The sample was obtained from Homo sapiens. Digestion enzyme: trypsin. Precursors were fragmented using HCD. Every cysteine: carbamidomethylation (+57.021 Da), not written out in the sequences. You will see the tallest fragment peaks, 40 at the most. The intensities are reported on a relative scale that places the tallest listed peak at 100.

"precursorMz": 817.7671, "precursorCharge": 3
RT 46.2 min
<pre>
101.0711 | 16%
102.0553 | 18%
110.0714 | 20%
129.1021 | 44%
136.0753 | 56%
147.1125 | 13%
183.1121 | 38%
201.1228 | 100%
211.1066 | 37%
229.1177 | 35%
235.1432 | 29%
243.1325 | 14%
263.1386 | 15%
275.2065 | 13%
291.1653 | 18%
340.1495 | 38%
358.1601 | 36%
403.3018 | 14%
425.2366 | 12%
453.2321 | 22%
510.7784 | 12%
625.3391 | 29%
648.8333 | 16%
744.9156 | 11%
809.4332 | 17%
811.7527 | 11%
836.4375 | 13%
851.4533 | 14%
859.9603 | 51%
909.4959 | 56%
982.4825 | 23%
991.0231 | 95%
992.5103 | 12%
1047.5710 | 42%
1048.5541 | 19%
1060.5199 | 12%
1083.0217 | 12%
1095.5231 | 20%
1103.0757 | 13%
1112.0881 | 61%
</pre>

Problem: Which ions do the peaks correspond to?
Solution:
  102.0553 a1
  129.1021 y1-18
  136.0753 imm Y
  147.1125 y1
  201.1228 a2
  211.1066 b2-18
  229.1177 b2
  235.1432 internal YV-28
  243.1325 internal EL
  263.1386 internal YV
  275.2065 y2
  340.1495 b3-18
  358.1601 b3
  403.3018 y3
  453.2321 b4-18
  744.9156 y12^2
  809.4332 y13^2
  851.4533 y14-17^2
  859.9603 y14^2
  909.4959 y15^2
  991.0231 y16^2
  1047.5710 y17^2
  1103.0757 y18-18^2
  1112.0881 y18^2

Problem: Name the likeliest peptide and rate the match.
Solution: EVELYVTEIEKEKEEAEKKK (confidence 0.99)

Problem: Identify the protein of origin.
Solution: Proteasome subunit alpha-type 8 (PSMA8, Q8TAA3), residues 232 to 251.